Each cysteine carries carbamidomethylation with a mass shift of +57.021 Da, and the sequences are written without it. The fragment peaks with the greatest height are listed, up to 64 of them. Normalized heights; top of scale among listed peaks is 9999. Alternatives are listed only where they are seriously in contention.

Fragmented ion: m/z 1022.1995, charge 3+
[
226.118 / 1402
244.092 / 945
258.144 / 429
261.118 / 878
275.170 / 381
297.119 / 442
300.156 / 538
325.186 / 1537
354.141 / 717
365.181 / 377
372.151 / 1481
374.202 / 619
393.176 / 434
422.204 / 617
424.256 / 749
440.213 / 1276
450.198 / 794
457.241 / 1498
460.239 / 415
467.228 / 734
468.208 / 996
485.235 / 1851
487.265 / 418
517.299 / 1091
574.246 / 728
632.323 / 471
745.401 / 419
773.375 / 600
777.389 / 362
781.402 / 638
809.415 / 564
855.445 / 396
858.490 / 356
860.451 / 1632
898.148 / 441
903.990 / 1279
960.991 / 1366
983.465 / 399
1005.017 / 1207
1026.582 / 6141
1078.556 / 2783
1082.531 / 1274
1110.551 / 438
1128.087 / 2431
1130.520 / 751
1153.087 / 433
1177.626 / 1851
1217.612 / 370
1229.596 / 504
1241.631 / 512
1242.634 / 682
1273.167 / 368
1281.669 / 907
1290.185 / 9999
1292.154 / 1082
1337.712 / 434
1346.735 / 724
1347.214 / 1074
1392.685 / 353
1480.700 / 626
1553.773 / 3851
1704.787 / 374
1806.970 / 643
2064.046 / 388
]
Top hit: GEGQLPQVVFSDGQQRPVDPALLDELQK at M+1
Assignment confidence: fairly confident
Chemical formula: C134H215N37O45 | Calculated monoisotopic mass: 3062.5673 Da | Share of listed intensity explained: 63% | Backbone bonds with an ion: 16 of 27 | Observed mass: 3063.577 Da (M+1 peak)
Annotated peaks:
226.118,int PQ
244.092,b3
258.144,y2-NH3
275.170,y2
325.186,int PQV
354.141,b4-H2O
372.151,b4
424.256,int PQVV
457.241,a5
467.228,b5-H2O
468.208,b5-NH3
485.235,b5
517.299,y4
632.323,y5
745.401,y6
809.415,b8
858.490,y7
903.990,y16++
1005.017,y18++
1026.582,y9
1078.556,y19++
1128.087,y20++
1177.626,y21++
1241.631,y22++
1281.669,y23-NH3++
1290.185,y23++
1337.712,y12
1346.735,y24++
1806.970,y16

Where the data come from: Sample: Homo sapiens. Acquired with HCD fragmentation.